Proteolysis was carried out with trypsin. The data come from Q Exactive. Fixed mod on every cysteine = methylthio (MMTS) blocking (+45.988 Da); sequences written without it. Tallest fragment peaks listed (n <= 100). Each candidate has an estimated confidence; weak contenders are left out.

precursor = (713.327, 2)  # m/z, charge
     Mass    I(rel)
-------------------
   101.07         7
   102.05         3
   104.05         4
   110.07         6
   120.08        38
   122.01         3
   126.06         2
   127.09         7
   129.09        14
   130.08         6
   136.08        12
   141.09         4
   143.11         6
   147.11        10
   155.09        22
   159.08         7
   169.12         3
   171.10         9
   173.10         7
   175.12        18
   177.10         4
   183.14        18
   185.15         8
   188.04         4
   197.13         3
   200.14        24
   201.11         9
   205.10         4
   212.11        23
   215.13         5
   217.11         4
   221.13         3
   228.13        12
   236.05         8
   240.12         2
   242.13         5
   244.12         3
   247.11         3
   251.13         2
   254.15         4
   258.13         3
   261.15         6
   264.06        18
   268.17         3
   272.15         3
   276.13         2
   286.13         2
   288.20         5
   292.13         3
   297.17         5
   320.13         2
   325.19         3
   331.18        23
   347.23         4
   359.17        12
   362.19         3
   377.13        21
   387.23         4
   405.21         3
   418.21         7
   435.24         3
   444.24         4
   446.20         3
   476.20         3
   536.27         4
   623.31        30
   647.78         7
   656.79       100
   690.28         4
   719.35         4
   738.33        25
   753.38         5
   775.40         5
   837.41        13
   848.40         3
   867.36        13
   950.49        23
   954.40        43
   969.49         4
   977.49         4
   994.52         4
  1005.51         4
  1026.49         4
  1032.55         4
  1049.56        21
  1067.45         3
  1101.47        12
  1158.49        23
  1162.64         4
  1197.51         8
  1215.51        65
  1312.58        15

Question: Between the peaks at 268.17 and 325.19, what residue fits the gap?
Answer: The gap is 57.02, which matches glycine (G), residue mass 57.02.

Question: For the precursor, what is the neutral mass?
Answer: Subtract 1.00728 from the m/z and multiply the result by 2: 1424.639 Da.

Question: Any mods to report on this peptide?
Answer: No.

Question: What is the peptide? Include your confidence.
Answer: IPGGFSEDSCVLR, probability 99%

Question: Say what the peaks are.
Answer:
m/z 175.12: y_1+
m/z 288.20: y_2+
m/z 536.27: y_4+
m/z 623.31: y_5+
m/z 738.33: y_6+
m/z 954.40: y_8+
m/z 1101.47: y_9+
m/z 1158.49: y_10+
m/z 1215.51: y_11+
m/z 1312.58: y_12+
m/z 656.79: y_12++
m/z 268.17: b_3+
m/z 325.19: b_4+
m/z 1197.51: y_11-H2O+
m/z 647.78: y_12-H2O++
m/z 177.10: GF-CO internal
m/z 205.10: GF internal
m/z 292.13: GFS internal
m/z 359.17: PGGF internal
m/z 446.20: PGGFS internal
m/z 120.08: immonium F
Likely interfering peptide: NCIVLVDSTPYR [z=2] - b_3+ 377.13, y_3+ 435.24, b_4+ 476.20, y_7+ 837.41, y_8+ 950.49, y_9+ 1049.56